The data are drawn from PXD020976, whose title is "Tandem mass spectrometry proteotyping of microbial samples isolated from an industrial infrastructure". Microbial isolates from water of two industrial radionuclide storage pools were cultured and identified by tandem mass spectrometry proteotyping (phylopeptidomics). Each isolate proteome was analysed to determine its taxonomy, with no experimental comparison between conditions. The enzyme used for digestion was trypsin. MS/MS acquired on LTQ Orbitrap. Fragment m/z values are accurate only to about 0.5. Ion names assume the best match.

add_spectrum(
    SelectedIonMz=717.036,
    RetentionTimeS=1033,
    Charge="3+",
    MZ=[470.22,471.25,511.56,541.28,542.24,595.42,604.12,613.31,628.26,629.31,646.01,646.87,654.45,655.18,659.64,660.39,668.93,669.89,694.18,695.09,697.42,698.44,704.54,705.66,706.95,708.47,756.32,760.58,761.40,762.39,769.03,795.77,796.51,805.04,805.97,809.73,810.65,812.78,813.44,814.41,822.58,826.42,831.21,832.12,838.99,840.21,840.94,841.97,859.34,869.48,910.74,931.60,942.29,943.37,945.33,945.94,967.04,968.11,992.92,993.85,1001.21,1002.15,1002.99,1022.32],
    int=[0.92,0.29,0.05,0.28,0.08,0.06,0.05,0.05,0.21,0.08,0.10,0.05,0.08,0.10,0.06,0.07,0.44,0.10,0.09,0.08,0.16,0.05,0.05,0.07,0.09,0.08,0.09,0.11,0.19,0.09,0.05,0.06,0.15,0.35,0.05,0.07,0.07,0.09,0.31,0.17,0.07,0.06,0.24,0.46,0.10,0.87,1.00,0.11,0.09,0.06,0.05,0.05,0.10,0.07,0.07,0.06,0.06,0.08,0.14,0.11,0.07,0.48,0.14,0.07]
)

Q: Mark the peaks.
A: y4 470.22 | y5 +A 541.28 | y6 +S 628.26 | y7 +Q 756.32 | y8 +G 813.44 | y9 +E 942.29 | y13^2+ 646.01 | b6 613.31 | b8 +VF 859.34 | b9 +Y 1022.32 | b13^2+ 668.93 | b14^2+ +G 697.42 | b15^2+ +Q 761.40 | b16^2+ +S 805.04 | b17^2+ +A 840.21 | b19^2+ +PL 945.33 | b20^2+ +L 1002.15 | b7-H2O 694.18 | b20-H2O^2+ 992.92 | y4 M+1 471.25 | y6 M+1 629.31 | y8 M+1 814.41 | y9 M+1 943.37

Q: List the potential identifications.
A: SKNPDAVFYGGAEGQSAPLLK, probability 0.99

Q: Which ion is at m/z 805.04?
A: The identity of the m/z 805.04 peak is b16^2+: the first 16 residues (SKNPDAVFYGGAEGQS), charge 2+.

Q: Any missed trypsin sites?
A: The chain stayed uncut after K2, which makes 1.

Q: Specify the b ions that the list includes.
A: b6, b8, b9, b13, b14, b15, b16, b17, b19 and b20.